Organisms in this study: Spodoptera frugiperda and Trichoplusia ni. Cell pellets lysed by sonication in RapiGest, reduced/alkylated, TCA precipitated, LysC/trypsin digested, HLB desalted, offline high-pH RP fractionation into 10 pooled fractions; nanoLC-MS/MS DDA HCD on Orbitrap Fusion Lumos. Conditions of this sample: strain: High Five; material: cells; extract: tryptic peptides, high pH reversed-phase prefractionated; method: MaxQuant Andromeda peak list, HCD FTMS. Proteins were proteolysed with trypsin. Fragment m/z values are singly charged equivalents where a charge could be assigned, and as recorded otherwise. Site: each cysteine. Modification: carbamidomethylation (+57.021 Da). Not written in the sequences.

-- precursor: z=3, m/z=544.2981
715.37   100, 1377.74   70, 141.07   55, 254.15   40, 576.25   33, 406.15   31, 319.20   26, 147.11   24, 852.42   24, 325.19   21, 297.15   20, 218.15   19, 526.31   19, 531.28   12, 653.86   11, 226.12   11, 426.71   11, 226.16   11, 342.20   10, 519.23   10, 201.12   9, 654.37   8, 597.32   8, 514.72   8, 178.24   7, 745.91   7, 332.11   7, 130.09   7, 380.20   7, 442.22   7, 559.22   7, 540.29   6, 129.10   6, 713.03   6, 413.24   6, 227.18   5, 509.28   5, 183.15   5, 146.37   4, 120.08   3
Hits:
  (carb)-PLAIDLLHPSPASEK | moderate, 80%
Neutral mass: 1629.872 Da
Peaks accounted for: 129.10 (y1-H2O+), 130.09 (y1-NH3+), 141.07 (b1+), 147.11 (y1+), 226.16 (a2+), 227.18 (LL internal), 254.15 (b2+), 325.19 (b3+), 342.20 (IDL internal), 413.24 (LAID internal), 426.71 (y8++), 531.28 (y5+), 597.32 (y11++), 653.86 (y12++), 715.37 (y7+), 745.91 (y14++), 852.42 (y8+), 1377.74 (y13+)